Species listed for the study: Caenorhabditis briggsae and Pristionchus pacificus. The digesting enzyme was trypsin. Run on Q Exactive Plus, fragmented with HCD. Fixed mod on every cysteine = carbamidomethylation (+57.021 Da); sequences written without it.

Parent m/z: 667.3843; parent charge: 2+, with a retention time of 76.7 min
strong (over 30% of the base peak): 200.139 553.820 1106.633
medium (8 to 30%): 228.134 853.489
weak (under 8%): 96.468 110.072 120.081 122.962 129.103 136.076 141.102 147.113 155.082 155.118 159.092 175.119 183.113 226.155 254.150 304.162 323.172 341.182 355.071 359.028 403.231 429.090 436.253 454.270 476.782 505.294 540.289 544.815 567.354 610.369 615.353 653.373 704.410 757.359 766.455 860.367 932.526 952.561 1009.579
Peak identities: y1 +R 175.119; y2 +E 304.162; y3 +V 403.231; y4 +H 540.289; y5 +L 653.373; y6 +L 766.455; y7 +S 853.489; y8 +V 952.561; y8++ 476.782; y9 +G 1009.579; y9++ 505.294; y10 +P 1106.633; y10++ 553.820; b2 +NI 228.134; y10-H2O++ 544.815; a2 200.139; int. PG 155.082; int. PGV 254.150; int. PGVS 341.182; int. PGVSL 454.270; int. PGVSLL 567.354; H immonium 110.072
Rank 1: NIPGVSLLHVER
Match confidence: 99%
Elemental formula: C59H100N18O17 | Explained intensity: 87% | Backbone bonds with an ion: 10 of 11 | Source protein: Large ribosomal subunit protein uL4 C-terminal domain-containing protein (WBGene00284752, A0A8R1V4J0) | Position in protein: 222-233 | Precursor neutral mass: 1332.754 Da | Order not fixed by the main ion series: N1-I2